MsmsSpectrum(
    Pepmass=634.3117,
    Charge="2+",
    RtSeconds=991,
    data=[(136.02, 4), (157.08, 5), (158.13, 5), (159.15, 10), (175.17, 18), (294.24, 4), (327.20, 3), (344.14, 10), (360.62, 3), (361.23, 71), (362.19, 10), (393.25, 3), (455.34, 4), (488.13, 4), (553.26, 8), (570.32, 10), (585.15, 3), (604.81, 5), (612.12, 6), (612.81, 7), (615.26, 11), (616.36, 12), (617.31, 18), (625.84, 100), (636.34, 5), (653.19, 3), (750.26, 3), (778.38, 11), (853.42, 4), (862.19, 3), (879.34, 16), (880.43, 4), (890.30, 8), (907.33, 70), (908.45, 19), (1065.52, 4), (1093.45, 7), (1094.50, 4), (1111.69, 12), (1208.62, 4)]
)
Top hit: RGNSTVYEWR
Probability correct: 0.99
Modified residues: none
Elemental formula: C55H82N18O17
Calculated monoisotopic mass: 1266.6105 Da
Mass error: -1.3 ppm
Share of listed intensity explained: 57%
Backbone bonds with an ion: 6 of 9
Observed mass: 1266.609 Da
Order not fixed by the main ion series: G2-S4, T5-V6
Assigned peaks:
y(1) +R	175.17
y(2) +W	361.23
y(4) +YE	653.19
y(6) +TV	853.42
y(9) +GNS	1111.69
b(6)	615.26
b(7) +Y	778.38
b(8) +E	907.33
y(1)-H2O	157.08
y(2)-NH3	344.14
y(4)-NH3	636.34
b(8)-NH3	890.30
a(8)	879.34
a(9)	1065.52
imm. Y	136.02
imm. W	159.15
y(2) iso1	362.19
b(8) iso1	908.45

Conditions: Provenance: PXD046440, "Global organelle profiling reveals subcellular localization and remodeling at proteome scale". Species listed for the study: Homo sapiens and Human coronavirus OC43. Experimental condition: strain: HEK293; material: cells. Digestion protease: trypsin. The fragmentation method was HCD, and the measurements were made on Orbitrap Fusion Lumos. Fragments were measured at unit resolution, so match them within 0.5 m/z.